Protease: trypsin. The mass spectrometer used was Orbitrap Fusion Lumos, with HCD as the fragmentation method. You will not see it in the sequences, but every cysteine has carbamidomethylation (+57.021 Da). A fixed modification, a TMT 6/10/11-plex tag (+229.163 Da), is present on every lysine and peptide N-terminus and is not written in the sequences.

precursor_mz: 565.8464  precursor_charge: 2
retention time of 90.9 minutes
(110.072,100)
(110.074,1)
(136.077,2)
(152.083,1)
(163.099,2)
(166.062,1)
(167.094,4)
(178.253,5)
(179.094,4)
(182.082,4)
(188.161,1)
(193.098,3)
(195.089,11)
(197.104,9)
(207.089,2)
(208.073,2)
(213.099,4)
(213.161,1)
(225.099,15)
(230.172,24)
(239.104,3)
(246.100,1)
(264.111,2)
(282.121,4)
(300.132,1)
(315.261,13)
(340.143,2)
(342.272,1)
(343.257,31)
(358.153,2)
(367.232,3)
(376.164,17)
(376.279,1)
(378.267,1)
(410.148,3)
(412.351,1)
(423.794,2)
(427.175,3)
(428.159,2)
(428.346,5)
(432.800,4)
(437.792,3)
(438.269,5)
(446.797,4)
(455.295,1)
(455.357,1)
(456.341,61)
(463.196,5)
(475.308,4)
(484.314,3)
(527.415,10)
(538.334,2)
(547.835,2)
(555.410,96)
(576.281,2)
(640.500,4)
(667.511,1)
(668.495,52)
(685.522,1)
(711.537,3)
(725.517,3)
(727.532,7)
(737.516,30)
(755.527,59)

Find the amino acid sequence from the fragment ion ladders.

Precursor at m/z 565.8464 and 2+, hence neutral mass 1129.678 Da.

Stepping through the y ions from the C-terminus, beginning from water plus a proton (19.018):
y1 182.082: +163.064 = Y
y2 239.104: +57.022 = G
y3 376.164: +137.060 = H
y4 463.196: +87.032 = S
y5 576.281: +113.085 = L/I
Beyond the last y ion, up to the whole peptide (MH+): 554.40 = an unassigned stretch

The b series goes from the N-terminus, and its starting value is a proton (1.007):
b1 343.257: +342.250 = L/I with the terminal +229.16
b2 456.341: +113.084 = L/I
b3 555.410: +99.069 = V
b4 668.495: +113.085 = L/I
b5 755.527: +87.032 = S
From the final b ion to the whole peptide (MH+ minus water): 357.15 = an unassigned stretch

For the matched peptide, ILVISHGY, the calculated mass is 1129.670 Da. The mass differences alone cannot distinguish L from I.

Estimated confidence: 0.99
Fragment assignments: imm(H) 110.072 | b3 555.410 | b2 456.341 | b5 755.527 | b4 668.495 | b1 343.257 | b5-H2O 737.516 | whole tag 230.172 | y3 376.164 | internal-SH 225.099 | a1 315.261 | internal-HG 195.089 | a3 527.415 | internal-SH-CO 197.104 | a5 727.532 | y4 463.196 | a2 428.346 | b6++ 446.797 | internal-SHG 282.121 | b7++ 475.308 | y1 182.082 | a4 640.500 | internal-HG-CO 167.094 | y2 239.104 | b6-H2O++ 437.792 | internal-SH-H2O 207.089 | imm(Y) 136.077 | y3-H2O 358.153 | y5 576.281 | internal-SHG-H2O 264.111 | internal-LV 213.161